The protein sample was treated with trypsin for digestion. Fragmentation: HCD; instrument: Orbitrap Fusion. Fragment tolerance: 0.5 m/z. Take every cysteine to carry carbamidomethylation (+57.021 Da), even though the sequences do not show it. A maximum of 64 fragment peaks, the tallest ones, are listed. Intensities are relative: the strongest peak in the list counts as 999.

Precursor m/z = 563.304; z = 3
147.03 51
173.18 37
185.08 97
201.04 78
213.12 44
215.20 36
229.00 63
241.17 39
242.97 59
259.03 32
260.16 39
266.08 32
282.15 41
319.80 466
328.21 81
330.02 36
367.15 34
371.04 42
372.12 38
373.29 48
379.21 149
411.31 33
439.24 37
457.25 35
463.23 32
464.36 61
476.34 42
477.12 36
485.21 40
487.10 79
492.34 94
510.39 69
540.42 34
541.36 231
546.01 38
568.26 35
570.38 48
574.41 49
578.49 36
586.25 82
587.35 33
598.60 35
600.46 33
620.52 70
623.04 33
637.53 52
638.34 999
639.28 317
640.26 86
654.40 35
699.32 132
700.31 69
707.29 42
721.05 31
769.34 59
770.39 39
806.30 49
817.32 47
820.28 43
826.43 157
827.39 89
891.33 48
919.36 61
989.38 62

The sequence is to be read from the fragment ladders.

Precursor (3+) at m/z 563.304: neutral mass 1686.890 Da.

y-ion series, C-terminus onward, starting at 19.018 (water plus a proton):
y1 147.03: +128.01 = K/Q
y2 260.16: +113.13 = L/I
y3 373.29: +113.13 = L/I
y5 541.36: +168.07 = a gap that fits A + P (order open)
y6 638.34: +96.98 = P
y7 769.34: +131.00 = M
y8 826.43: +57.09 = G
Between the last y ion and the whole peptide (MH+): 861.47 = a gap, not read here

b ions: N-terminus first, starting mass one proton (1.007):
b2 213.12: +212.11 = a gap that fits D + P, or L/I + V (order open)
b3 328.21: +115.09 = D
b5 570.38: +242.17 = a gap that fits E + L/I, or K/Q + N (order open)
b6 699.32: +128.94 = E
b8 919.36: +220.04 = a gap that fits G + Y (order open)

Between the cleavages of b 699.32 and y 826.43, by the precursor mass: 163.15 = Y

Putting the steps together: <gap 212.11>D<gap 242.17>EYGMP<gap 168.07>LL(K/Q). This is not a full sequence. Leu and Ile weigh the same, so both are written L.

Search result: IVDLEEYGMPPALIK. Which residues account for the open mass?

The gap of 212.11 is IV, calculated 212.152.
The gap of 242.17 is LE, calculated 242.127.
The gap of 168.07 is PA, calculated 168.090.
The peptide's calculated mass is 1686.890 Da.

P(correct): 0.98
Peak identities:
- y_1, 147.03
- a_2, 185.08
- b_2, 213.12
- y_2, 260.16
- y_6^2+, 319.80
- b_3, 328.21
- y_3, 373.29
- y_5, 541.36
- b_5, 570.38
- y_6, 638.34
- y_6 13C, 639.28
- b_6, 699.32
- b_6 13C, 700.31
- y_7, 769.34
- y_8, 826.43
- y_8 13C, 827.39
- b_8, 919.36